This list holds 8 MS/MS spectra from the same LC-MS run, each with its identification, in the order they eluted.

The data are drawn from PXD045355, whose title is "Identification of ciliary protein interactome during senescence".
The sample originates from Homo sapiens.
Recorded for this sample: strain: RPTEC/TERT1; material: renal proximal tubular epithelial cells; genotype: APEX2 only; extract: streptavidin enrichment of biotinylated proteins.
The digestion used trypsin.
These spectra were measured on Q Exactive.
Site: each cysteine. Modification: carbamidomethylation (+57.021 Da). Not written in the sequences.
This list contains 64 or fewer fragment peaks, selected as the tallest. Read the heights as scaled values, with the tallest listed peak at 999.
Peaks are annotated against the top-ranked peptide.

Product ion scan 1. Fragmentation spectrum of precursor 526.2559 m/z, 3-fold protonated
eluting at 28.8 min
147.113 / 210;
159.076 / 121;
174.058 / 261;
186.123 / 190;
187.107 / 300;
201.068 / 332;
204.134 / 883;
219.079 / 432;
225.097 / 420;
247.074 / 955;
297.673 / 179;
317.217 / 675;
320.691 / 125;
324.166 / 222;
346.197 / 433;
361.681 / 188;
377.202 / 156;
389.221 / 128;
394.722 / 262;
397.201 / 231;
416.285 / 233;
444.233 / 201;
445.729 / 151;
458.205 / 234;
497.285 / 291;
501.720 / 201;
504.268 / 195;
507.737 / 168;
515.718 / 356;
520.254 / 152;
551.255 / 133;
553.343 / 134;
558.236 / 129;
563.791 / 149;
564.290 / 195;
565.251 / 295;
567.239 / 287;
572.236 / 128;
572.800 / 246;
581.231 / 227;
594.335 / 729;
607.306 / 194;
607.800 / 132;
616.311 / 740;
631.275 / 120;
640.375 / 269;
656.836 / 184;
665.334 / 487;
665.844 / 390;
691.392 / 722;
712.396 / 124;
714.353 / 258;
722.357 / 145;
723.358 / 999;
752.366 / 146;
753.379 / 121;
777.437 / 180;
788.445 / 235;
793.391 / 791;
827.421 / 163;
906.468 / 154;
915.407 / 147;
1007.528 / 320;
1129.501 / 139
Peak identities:
ion	m/z
y1	147.11
y2	204.13
y3	317.22
y4	416.29
y5	553.34
y6	640.38
y6²⁺	320.69
y7	777.44
y7²⁺	389.22
y8	906.47
y9	1007.53
y9²⁺	504.27
y10²⁺	572.80
y11²⁺	616.31
y12²⁺	665.84
y12³⁺	444.23
y13²⁺	723.36
b2	247.07
y2-H2O	186.12
y2-NH3	187.11
y10-H2O²⁺	563.79
y11-H2O²⁺	607.31
y11-NH3²⁺	607.80
y12-H2O²⁺	656.84
y13-H2O²⁺	714.35
b10-H2O²⁺	572.24
a2	219.08
precursor-H2O³⁺	520.25
SH internal	225.10
VSH internal	324.17
y10-H2O²⁺ isotope	564.29
Potential peptides:
  MDVSHTEHSHVIGK | confident, 99%
Formula: C66H105N21O22S
Order taken from the database: none

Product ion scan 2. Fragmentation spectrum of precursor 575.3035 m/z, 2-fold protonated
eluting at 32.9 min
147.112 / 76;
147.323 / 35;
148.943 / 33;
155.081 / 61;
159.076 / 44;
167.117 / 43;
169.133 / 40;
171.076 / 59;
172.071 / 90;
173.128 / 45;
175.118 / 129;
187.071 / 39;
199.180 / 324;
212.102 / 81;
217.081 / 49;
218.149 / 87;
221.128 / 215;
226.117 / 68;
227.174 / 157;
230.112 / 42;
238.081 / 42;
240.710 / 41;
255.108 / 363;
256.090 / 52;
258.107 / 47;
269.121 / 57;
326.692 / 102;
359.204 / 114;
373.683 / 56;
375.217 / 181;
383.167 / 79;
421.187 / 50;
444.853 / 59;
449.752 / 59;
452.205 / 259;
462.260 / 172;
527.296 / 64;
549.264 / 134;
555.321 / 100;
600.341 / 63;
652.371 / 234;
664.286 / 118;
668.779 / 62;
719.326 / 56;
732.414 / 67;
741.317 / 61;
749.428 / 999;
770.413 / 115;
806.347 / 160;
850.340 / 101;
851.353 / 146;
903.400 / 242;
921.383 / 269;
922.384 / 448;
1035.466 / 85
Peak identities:
ion	m/z
y1	175.12
y3	359.20
y5	555.32
y6	652.37
y6²⁺	326.69
y7	749.43
y7²⁺	375.22
b2	172.07
b3-H2O	255.11
b3-NH3	256.09
b4-H2O	383.17
Potential peptides:
  NGTQPPPVPSR | confident, 99%
Formula: C49H80N16O16
Order taken from the database: N1-G2, T3-Q4, P7-V8, P9-S10

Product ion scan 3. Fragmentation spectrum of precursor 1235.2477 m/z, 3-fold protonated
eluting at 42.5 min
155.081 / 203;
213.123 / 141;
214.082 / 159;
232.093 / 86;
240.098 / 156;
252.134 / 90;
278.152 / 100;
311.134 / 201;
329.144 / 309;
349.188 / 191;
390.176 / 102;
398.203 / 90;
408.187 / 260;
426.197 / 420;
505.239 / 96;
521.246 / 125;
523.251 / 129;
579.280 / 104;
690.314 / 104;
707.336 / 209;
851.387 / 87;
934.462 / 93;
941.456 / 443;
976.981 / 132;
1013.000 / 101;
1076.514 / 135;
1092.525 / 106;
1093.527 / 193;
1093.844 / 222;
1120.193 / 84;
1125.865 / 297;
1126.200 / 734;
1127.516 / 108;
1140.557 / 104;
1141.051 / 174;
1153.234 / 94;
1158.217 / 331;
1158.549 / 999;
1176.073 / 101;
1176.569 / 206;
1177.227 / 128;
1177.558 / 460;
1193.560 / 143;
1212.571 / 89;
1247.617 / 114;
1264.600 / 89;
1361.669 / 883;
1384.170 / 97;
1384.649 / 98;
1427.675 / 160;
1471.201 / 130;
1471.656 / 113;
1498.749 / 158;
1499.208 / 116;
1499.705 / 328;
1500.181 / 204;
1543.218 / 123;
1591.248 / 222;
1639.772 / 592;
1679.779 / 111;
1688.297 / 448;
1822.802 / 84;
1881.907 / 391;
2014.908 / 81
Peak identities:
ion	m/z
y2	278.15
y3	349.19
y5	579.28
y9	934.46
y11	1092.53
y12	1193.56
y13	1264.60
y14	1361.67
y15	1498.75
y19	1881.91
y19²⁺	941.46
y20²⁺	976.98
y23²⁺	1076.51
y25²⁺	1140.56
y26²⁺	1176.07
y36²⁺	1591.25
y37²⁺	1639.77
y38²⁺	1688.30
y39³⁺	1158.22
y40³⁺	1177.23
b3	232.09
b4	329.14
b5	426.20
b6	523.25
b8	707.34
b10	851.39
b23	1822.80
b36²⁺	1499.21
y6-NH3	690.31
y12-NH3	1176.57
y38-NH3²⁺	1679.78
b3-H2O	214.08
b4-H2O	311.13
b5-H2O	408.19
b6-H2O	505.24
a5	398.20
GP internal	155.08
GPP internal	252.13
PASQH internal	521.25
y25²⁺ isotope	1141.05
y39³⁺ isotope	1158.55
y40³⁺ isotope	1177.56
b36²⁺ isotope	1499.71
Potential peptides:
  SSGPPPPSGSSGSEAAAGAGAAAPASQHPATGTGAVQTEAMK | probable, 90%
Formula: C152H243N47O59S
Order taken from the database: P7-S8, G9-S10, S11-A16, G18-A19, G20-A22, P24-Q27, G32-T33, G34-V36, T38-E39, M41-K42

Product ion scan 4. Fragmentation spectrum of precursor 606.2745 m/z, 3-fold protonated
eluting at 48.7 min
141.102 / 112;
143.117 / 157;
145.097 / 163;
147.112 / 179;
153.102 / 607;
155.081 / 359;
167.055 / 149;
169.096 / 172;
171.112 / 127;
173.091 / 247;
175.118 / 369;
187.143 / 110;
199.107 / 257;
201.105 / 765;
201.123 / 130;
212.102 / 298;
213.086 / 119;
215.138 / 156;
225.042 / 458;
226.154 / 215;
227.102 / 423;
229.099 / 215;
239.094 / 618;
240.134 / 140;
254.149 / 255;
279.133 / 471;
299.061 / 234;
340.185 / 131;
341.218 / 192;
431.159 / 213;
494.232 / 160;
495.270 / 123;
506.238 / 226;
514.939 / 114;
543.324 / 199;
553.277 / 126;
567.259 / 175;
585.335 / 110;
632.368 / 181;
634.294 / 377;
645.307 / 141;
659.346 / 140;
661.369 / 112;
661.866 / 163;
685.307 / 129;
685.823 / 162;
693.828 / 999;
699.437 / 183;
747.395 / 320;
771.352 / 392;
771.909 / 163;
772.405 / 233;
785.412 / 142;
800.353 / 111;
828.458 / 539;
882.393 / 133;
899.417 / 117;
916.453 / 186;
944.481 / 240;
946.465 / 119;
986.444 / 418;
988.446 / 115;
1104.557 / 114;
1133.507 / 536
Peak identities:
ion	m/z
y1	175.12
y4	506.24
y5	634.29
y6	771.35
y7	899.42
y8	986.44
y9	1133.51
y9²⁺	567.26
y11²⁺	645.31
y12²⁺	693.83
b2	229.10
b4	431.16
y7-NH3	882.39
a2	201.11
PGV internal	254.15
Potential peptides:
  PMSDPGVFSQHQAMER | probable, 90%
Formula: C76H117N23O25S2
Order taken from the database: P1-M2, S3-D4, G6-V7, A13-E15

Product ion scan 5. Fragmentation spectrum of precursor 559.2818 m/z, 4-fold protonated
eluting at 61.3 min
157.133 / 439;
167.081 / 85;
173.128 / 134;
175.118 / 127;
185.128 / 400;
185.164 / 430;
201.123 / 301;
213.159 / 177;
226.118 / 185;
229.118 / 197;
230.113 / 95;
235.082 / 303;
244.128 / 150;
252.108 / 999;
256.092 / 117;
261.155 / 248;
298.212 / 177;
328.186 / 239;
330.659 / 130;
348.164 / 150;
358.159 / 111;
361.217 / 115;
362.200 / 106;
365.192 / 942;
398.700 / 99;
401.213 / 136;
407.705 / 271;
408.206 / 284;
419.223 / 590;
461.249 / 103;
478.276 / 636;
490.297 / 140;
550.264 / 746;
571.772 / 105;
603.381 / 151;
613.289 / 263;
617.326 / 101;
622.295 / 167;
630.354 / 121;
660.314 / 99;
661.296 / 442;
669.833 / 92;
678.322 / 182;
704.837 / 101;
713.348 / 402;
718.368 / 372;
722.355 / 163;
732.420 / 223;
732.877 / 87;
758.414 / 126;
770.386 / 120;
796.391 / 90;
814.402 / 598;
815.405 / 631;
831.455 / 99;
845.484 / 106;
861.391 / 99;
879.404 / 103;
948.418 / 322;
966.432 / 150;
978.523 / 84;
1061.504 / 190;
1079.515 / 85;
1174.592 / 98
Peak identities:
ion	m/z
y2	261.16
y3	362.20
y4	419.22
y5	550.26
y6	678.32
b2	252.11
b3	365.19
b4	478.28
b10²⁺	571.77
b11²⁺	622.30
b13²⁺	722.36
y2-NH3	244.13
y4-H2O	401.21
y6-H2O	660.31
y6-NH3	661.30
y6-H2O²⁺	330.66
b2-NH3	235.08
b3-NH3	348.16
b4-NH3	461.25
b11-H2O²⁺	613.29
b12-H2O²⁺	669.83
b13-H2O²⁺	713.35
b14-NH3²⁺	770.39
IS-CO internal	173.13
IS internal	201.12
Potential peptides:
  NHILPPMDHSTISLQMGTNK | confident, 99%
Formula: C95H156N28O30S2
Order taken from the database: N1-H2, P5-S10, I12-S13, N19-K20
Probably mixed in: VLAGDKNFITAEELR, 3+, precursor 559.31. Ions: y1 175.12, b2 213.16, y5 617.33, y6 718.37, y7 831.46, y8 978.52

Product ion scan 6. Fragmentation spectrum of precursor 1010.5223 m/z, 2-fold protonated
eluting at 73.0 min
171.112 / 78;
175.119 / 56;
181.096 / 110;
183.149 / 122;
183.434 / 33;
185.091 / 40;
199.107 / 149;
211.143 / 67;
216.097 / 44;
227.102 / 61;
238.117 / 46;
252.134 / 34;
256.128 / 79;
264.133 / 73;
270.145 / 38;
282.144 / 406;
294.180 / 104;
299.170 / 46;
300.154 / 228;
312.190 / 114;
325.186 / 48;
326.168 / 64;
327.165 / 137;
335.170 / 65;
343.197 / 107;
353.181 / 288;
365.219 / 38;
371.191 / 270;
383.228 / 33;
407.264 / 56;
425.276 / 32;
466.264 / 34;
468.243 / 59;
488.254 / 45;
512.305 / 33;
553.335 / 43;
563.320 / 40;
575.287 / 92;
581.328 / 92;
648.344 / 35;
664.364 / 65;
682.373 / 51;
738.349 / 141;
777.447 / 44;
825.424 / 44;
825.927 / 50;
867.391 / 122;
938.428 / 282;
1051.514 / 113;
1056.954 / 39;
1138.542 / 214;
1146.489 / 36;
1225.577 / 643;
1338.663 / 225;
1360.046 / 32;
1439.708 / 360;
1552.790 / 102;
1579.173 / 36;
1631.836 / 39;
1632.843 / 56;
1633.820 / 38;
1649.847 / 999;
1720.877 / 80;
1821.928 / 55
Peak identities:
ion	m/z
y1	175.12
y4	488.25
y5	575.29
y6	738.35
y7	867.39
y8	938.43
y9	1051.51
y10	1138.54
y11	1225.58
y12	1338.66
y13	1439.71
y14	1552.79
y15	1649.85
y15²⁺	825.42
y16	1720.88
y17	1821.93
b2	199.11
b3	300.15
b4	371.19
b5	468.24
b6	581.33
b7	682.37
y15-H2O	1631.84
b2-H2O	181.10
b3-H2O	282.14
b4-H2O	353.18
b6-H2O	563.32
b7-H2O	664.36
b8-H2O	777.45
a2	171.11
a4	343.20
a6	553.34
PI-CO internal	183.15
PI internal	211.14
TAP-H2O internal	252.13
TAP internal	270.15
PIT-H2O internal	294.18
PIT internal	312.19
TAPI internal	383.23
PITI internal	425.28
PITIS internal	512.31
y15²⁺ isotope	825.93
y15-H2O isotope	1632.84
Potential peptides:
  PTTAPITISSLAEYSNQAR | probable, 90%
Formula: C87H142N24O31
Order taken from the database: P1-T2, N16-A18

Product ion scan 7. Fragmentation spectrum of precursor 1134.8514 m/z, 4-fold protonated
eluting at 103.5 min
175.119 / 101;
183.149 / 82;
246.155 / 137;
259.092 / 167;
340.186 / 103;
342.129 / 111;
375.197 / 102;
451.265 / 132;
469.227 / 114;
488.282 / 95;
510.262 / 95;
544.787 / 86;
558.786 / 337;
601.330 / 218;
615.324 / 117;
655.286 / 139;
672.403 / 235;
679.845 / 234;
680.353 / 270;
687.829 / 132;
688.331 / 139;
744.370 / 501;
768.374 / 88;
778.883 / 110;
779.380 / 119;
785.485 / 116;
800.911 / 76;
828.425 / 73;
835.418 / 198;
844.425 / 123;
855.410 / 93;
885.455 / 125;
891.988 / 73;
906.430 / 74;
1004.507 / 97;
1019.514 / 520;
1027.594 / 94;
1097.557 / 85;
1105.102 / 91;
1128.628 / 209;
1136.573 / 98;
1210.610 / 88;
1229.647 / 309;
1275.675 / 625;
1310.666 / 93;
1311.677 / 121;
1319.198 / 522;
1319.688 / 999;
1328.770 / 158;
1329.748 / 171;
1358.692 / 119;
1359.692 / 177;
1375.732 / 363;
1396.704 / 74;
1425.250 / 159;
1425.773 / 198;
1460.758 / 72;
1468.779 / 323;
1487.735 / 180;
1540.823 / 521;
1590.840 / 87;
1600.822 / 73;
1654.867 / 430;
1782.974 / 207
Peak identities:
ion	m/z
y1	175.12
y2	246.16
y3	375.20
y4	488.28
y6	672.40
y7	785.49
y9	1027.59
y10	1128.63
y14	1540.82
y15	1654.87
y16	1782.97
y16²⁺	891.99
y20²⁺	1105.10
y23²⁺	1275.68
y24²⁺	1319.20
y25²⁺	1375.73
y26²⁺	1425.25
y27²⁺	1468.78
b4	451.27
b9	1019.51
b9²⁺	510.26
b10²⁺	558.79
b11	1229.65
b11²⁺	615.32
b12	1358.69
b12²⁺	679.85
b13	1487.74
b13²⁺	744.37
b14	1600.82
b14²⁺	800.91
b15²⁺	844.43
y13-H2O	1425.77
y24-NH3²⁺	1310.67
b15-H2O²⁺	835.42
b16-NH3²⁺	885.46
EE internal	259.09
PIE internal	340.19
PED internal	342.13
PIEE internal	469.23
b12²⁺ isotope	680.35
b12 isotope	1359.69
Potential peptides:
  ISLHPIEDNPIEEISVLSPEDLEAIKNPDSITNQIALLEAR | probable, 90%
Formula: C199H327N51O69
Order taken from the database: I1-H4, P5-N9, P19-D21, L22-I25, P28-I31, N33-Q34, A36-L37

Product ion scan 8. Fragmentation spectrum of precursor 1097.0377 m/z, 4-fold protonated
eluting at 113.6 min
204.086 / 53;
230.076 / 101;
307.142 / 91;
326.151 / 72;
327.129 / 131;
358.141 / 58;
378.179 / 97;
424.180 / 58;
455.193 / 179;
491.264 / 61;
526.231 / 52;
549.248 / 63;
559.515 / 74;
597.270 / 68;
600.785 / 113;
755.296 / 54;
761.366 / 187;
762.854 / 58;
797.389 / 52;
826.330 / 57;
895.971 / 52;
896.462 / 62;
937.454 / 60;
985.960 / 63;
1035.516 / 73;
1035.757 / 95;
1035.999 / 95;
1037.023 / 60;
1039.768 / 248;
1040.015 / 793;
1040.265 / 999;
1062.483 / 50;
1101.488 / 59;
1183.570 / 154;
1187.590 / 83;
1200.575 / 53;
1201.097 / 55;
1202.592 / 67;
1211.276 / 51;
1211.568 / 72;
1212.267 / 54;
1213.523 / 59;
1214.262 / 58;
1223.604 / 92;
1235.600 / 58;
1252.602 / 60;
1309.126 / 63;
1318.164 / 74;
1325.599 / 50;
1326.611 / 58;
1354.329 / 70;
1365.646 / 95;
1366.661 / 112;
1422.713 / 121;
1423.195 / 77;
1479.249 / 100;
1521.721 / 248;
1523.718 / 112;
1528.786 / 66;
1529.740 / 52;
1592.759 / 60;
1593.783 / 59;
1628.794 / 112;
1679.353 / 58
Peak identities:
ion	m/z
y2	307.14
y3	378.18
y4	491.26
y8	937.45
y9²⁺	549.25
y11	1325.60
y13	1521.72
y13²⁺	761.37
y14	1592.76
y18²⁺	985.96
y22²⁺	1183.57
y24²⁺	1309.13
y25²⁺	1365.65
y39⁴⁺	1039.77
b2	230.08
b3	327.13
b4	424.18
b7	755.30
b8	826.33
PPM internal	326.15
PME internal	358.14
PPME internal	455.19
PPMEA internal	526.23
PPMEAA internal	597.27
y39⁴⁺ isotope	1040.02
y39⁴⁺ 2nd isotope	1040.27
y11 isotope	1326.61
Potential peptides:
  NDPPMEAAGFTAQVIILNHPGQISAGYAPVLDCHTAHIACK | probable, 90%
Formula: C192H298N54O58S3
Order taken from the database: N1-D2, M5-A7, G9-I16, N18-H19, P20-I23, S24-Y27, P29-V30, L31-D32, H34-H37, C40-K41